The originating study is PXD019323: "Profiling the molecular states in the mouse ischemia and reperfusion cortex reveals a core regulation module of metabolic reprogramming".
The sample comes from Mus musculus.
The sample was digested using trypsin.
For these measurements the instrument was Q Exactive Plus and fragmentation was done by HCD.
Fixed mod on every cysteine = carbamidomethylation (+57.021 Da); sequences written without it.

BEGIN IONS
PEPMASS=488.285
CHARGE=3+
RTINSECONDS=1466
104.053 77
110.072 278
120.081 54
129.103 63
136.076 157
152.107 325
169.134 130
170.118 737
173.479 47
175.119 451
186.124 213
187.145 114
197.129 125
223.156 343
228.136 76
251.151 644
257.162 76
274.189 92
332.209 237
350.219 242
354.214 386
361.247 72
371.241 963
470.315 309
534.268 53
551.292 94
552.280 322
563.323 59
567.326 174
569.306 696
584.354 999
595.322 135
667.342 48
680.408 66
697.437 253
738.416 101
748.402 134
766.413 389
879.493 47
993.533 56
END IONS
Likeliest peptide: HLVSDK[hydroxyisobutyryl]LNVPVR (90%)
Modified residues: hydroxyisobutyrylation on K6 | Elemental formula: C65H111N19O19 | Calculated monoisotopic mass: 1461.8304 Da | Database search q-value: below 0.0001 | Residues whose order the peaks leave open: H1-L2, S4-D5
Fragment annotation:
175.12	y1
274.19	y2
371.24	y3
186.12	y3++
470.32	y4
584.35	y5
697.44	y6
251.15	b2
350.22	b3
552.28	b5
766.41	b6
879.49	b7
993.53	b8
257.16	y2-NH3
354.21	y3-NH3
567.33	y5-NH3
680.41	y6-NH3
332.21	b3-H2O
534.27	b5-H2O
748.40	b6-H2O
223.16	a2
738.42	a6
169.13	int. VP-CO
197.13	int. VP
228.14	int. LN
110.07	imm H